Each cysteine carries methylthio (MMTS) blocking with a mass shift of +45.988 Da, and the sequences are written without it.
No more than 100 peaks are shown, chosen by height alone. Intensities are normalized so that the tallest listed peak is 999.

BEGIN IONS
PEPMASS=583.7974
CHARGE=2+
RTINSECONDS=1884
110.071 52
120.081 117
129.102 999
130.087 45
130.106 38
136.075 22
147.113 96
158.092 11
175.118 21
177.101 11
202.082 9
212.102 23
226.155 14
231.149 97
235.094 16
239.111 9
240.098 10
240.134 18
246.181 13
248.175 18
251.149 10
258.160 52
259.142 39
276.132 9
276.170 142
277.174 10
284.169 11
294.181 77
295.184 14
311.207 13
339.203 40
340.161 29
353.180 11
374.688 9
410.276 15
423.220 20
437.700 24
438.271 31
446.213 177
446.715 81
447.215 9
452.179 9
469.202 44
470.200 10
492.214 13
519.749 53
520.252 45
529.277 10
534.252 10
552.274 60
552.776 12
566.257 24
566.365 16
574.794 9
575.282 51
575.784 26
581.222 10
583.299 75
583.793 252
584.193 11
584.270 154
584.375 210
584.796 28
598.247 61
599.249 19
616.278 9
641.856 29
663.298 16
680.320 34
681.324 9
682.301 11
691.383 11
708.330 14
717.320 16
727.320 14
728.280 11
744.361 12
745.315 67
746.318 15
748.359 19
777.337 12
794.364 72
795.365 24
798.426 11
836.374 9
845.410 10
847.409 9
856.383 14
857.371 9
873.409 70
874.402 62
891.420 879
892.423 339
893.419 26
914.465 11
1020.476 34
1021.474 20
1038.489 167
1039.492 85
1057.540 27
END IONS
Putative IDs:
- KFPNQEEFK (99%)
Modified residues: none; Elemental formula: C54H79N13O16; Calculated monoisotopic mass: 1165.5768 Da; Share of listed intensity explained: 77%; Bonds covered: 7 of 8; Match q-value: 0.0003; Source protein: 2-methoxy-6-polyprenyl-1,4-benzoquinol methylase, mitochondrial (Coq5, Q4G064); Residues: 290-298; Protein's organism: Rattus norvegicus
Matched peaks: y(1)-H2O 129.102; y(7) 891.420; y(7) isotope 892.423; prec 2+ 583.793; y(7) 2+ 446.213; y(8) 1038.489; b(2) 276.170; immonium F 120.081; y(1) 147.113; y(8) isotope 1039.492; y(7) 2+ isotope 446.715; y(2) 294.181; y(6) 794.364; b(7) 873.409; PNQEEF internal 745.315; PNQEE internal 598.247; y(8) 2+ 519.749; b(2)-H2O 258.160; prec-NH3 2+ 575.282; y(8) 2+ isotope 520.252; y(1)-NH3 130.087; PNQE internal 469.202; b(2)-NH3 259.142; y(1)-H2O isotope 130.106; y(5) 680.320; b(8) 1020.476; PNQ internal 340.161; prec-NH3 2+ isotope 575.784; y(7) 2nd isotope 893.419; y(6) isotope 795.365; y(7)-NH3 2+ 437.700; PN internal 212.102; y(3) 423.220; b(8) isotope 1021.474; PNQEE internal isotope 599.249; a(2) 248.175; y(5)-NH3 663.298; PNQEEF internal isotope 746.318; y(2) isotope 295.184; b(7)-NH3 856.383; y(6)-NH3 777.337; b(6) 744.361; a(7) 845.410; y(4)-H2O 534.252; b(2) isotope 277.174; y(5) isotope 681.324; y(7) 2+ 2nd isotope 447.215; prec-H2O 2+ 574.794

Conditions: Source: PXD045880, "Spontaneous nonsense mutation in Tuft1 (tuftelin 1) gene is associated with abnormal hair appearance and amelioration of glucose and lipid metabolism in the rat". Source species: Rattus norvegicus. Sample conditions: strain: BXH6 recombinant inbred; material: liver; genotype: Tuft1 nonsense mutant. The digesting enzyme was trypsin. Fragmentation: HCD; instrument: Orbitrap Exploris 480.